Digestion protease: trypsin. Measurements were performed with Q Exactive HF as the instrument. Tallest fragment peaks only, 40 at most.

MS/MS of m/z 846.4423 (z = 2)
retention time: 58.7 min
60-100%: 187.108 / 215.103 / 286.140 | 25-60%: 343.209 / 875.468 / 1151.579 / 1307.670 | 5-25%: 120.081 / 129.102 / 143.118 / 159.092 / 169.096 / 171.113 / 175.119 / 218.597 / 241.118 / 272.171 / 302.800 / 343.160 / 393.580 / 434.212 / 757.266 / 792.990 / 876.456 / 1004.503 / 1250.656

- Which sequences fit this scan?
  * DVAVGVFENTFAVAPR [99%]

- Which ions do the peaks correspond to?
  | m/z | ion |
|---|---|
| 175.119 | y1 +R |
| 272.171 | y2 +P |
| 343.209 | y3 +A |
| 875.468 | y8 |
| 1004.503 | y9 +E |
| 1151.579 | y10 +F |
| 1250.656 | y11 +V |
| 1307.670 | y12 +G |
| 215.103 | b2 +DV |
| 286.140 | b3 +A |
| 187.108 | a2 |
| 143.118 | internal-VA-CO |
| 169.096 | internal-AP |
| 171.113 | internal-VA |
| 120.081 | imm F |

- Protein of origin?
  Mannan endo-1,6-alpha-mannosidase C1198.07c (IFM60648_01030, A0ABQ0ZT92, Aspergillus lentulus), residues 72 to 87 (shared; other genes: 2).

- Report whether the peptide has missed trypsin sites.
  None.

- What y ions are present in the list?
  y1, y2, y3, y8, y9, y10, y11 and y12.